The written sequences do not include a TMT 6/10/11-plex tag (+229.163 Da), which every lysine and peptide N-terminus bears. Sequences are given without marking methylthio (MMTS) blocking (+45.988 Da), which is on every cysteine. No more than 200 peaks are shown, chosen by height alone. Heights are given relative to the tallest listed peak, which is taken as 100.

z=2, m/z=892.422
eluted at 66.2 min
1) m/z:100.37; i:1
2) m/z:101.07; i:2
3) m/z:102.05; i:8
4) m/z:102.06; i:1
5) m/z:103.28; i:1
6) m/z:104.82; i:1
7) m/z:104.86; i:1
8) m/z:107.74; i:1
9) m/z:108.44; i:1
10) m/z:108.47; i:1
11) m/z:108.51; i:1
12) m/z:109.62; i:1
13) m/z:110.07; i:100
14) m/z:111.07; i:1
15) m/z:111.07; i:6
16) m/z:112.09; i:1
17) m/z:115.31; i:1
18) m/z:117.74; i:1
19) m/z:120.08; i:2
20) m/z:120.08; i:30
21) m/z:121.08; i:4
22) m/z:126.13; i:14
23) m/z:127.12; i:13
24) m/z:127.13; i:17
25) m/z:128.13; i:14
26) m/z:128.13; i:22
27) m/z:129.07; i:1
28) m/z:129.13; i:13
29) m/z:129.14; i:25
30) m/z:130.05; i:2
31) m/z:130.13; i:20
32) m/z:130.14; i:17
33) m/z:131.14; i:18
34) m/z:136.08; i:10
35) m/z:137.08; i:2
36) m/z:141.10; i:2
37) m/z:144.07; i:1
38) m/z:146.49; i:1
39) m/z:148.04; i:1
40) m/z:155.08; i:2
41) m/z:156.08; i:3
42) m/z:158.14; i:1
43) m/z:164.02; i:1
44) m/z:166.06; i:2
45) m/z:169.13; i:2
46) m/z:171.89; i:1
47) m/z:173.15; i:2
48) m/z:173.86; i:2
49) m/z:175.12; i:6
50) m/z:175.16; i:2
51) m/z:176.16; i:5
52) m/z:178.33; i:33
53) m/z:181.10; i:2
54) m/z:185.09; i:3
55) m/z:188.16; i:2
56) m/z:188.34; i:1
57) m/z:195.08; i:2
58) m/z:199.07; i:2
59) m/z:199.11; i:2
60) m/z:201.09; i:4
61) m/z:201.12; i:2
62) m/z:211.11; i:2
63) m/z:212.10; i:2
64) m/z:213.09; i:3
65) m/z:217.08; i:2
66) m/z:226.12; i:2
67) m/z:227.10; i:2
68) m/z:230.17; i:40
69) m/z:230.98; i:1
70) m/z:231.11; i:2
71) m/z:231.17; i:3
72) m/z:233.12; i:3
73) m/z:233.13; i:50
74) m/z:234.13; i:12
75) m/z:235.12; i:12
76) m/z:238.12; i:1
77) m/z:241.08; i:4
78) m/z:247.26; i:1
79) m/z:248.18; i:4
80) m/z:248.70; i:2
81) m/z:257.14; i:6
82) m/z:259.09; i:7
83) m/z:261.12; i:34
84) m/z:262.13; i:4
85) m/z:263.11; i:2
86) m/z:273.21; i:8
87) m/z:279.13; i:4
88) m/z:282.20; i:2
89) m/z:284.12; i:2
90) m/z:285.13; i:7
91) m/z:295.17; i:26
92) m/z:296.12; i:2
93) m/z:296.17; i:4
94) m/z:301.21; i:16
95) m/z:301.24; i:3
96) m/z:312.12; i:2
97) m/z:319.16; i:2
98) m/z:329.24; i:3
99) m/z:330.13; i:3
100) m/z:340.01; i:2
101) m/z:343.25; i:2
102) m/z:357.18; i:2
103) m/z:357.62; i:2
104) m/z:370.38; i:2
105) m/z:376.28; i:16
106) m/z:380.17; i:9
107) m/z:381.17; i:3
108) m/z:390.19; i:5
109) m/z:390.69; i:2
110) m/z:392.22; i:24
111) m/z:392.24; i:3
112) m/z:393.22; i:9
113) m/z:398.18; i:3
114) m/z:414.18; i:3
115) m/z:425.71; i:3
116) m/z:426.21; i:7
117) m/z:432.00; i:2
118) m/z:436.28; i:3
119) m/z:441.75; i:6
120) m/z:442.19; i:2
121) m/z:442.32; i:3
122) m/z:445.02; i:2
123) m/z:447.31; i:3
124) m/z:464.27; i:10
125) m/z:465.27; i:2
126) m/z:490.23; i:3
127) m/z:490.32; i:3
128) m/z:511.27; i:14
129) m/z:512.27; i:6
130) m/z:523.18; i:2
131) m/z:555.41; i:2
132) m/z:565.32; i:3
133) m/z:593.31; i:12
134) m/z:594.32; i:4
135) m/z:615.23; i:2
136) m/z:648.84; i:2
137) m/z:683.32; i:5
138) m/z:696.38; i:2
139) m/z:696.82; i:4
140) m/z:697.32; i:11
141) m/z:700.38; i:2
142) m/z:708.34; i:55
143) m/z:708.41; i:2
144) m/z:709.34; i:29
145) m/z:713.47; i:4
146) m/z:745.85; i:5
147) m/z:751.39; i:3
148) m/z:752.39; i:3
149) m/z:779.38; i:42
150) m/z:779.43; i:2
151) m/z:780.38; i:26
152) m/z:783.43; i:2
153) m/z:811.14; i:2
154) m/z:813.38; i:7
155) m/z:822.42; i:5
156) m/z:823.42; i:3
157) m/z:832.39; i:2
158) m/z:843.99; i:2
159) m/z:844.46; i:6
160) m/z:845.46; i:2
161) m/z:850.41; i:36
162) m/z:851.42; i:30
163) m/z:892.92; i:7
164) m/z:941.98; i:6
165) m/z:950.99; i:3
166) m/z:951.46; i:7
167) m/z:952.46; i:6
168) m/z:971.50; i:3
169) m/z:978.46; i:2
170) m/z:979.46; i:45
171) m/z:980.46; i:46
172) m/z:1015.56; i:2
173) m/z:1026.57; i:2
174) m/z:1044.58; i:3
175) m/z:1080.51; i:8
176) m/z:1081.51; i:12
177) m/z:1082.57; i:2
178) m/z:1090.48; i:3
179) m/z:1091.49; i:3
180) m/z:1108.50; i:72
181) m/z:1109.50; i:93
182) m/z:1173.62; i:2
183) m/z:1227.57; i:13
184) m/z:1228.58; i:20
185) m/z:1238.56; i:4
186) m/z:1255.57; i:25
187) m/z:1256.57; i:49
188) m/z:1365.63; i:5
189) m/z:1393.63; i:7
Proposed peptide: AYEDAAEEFHPYI
ID confidence: 99%
Monoisotopic mass: 1782.8304 Da | Cleavages seen: 11 of 12 | Protein: Calsequestrin-1 (Casq1, O09165) | Species: Mus musculus | Residues the ladder does not order: Y12-I13
Peak labels: 102.05 = Imm-E; 110.07 = Imm-H; 111.07 = Imm-H isotope; 120.08 = Imm-F; 121.08 = Imm-F isotope; 126.13 = reporter; 127.12 = reporter; 127.13 = reporter; 128.13 = reporter; 128.13 = reporter; 129.13 = reporter; 129.14 = reporter; 130.13 = reporter; 130.14 = reporter; 131.14 = reporter; 136.08 = Imm-Y; 137.08 = Imm-Y isotope; 201.09 = int(AE); 230.17 = intact tag; 231.17 = intact tag isotope; 233.13 = int(PY-CO); 234.13 = int(PY-CO) isotope; 235.12 = int(HP); 241.08 = int(EE-H2O); 257.14 = int(FH-CO); 259.09 = int(EE); 261.12 = int(PY); 262.13 = int(PY) isotope; 273.21 = a1; 285.13 = int(FH); 295.17 = y2; 296.17 = y2 isotope; 301.21 = b1; 312.12 = int(AEE-H2O); 330.13 = int(AEE); 392.22 = y3; 393.22 = y3 isotope; 398.18 = int(HPY); 414.18 = int(EFH); 436.28 = a2; 464.27 = b2; 465.27 = b2 isotope; 511.27 = y4-H2O; 512.27 = y4-H2O isotope; 565.32 = a3; 593.31 = b3; 594.32 = b3 isotope; 696.82 = b10++; 708.34 = b4; 709.34 = b4 isotope; 751.39 = a5; 779.38 = b5; 780.38 = b5 isotope; 822.42 = a6; 823.42 = a6 isotope; 850.41 = b6; 851.42 = b6 isotope; 951.46 = a7; 952.46 = a7 isotope; 979.46 = b7; 980.46 = b7 isotope; 1080.51 = a8; 1090.48 = b8-H2O; 1091.49 = b8-H2O isotope; 1108.50 = b8; 1109.50 = b8 isotope; 1227.57 = a9; 1228.58 = a9 isotope; 1255.57 = b9

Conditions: organism=Mus musculus. Experimental condition: strain: C57BL/6J; material: quadriceps muscle; extract: TiO2 phosphopeptide enrichment (acetyl-lysine flow-through); sex: male; mixed groups: young, aged, aged + Corylin, pooled reference. The digestion used trypsin. The spectra were recorded on Orbitrap Fusion Lumos.